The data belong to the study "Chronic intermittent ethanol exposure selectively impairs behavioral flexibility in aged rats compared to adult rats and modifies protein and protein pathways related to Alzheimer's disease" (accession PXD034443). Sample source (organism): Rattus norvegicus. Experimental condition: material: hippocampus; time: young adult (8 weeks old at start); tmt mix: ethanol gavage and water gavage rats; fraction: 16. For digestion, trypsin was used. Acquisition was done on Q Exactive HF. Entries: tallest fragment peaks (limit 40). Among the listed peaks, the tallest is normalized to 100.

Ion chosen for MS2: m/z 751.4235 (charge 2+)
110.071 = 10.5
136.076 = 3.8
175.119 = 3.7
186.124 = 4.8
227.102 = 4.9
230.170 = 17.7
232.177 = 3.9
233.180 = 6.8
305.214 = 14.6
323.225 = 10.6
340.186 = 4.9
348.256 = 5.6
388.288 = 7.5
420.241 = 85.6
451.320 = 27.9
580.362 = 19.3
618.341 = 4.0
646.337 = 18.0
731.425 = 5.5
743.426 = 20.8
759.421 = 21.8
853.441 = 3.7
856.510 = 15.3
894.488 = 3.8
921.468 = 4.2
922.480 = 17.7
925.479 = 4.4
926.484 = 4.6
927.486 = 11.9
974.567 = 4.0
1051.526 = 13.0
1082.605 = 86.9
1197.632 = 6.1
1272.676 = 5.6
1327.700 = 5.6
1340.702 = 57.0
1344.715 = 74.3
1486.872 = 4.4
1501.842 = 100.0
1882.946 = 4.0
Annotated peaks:
- Imm-Y, 136.076
- int PE, 227.102
- tag ion, 305.214
- int PEL, 340.186
- b1, 420.241
- y1, 451.320
- y2, 580.362
- a3, 618.341
- b3, 646.337
- a4, 731.425
- y3, 743.426
- b4, 759.421
- y4, 856.510
- a5, 894.488
- b5, 922.480
- b6, 1051.526
- y6, 1082.605
- p, 1501.842
Sequence: [TMTpro]-DPELYEK[TMTpro] (confidence 0.99)
Formula: C56[13C]14H110N10[15N]4O21 | Explained intensity: 64% | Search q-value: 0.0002 | Measured neutral mass: 1500.832 Da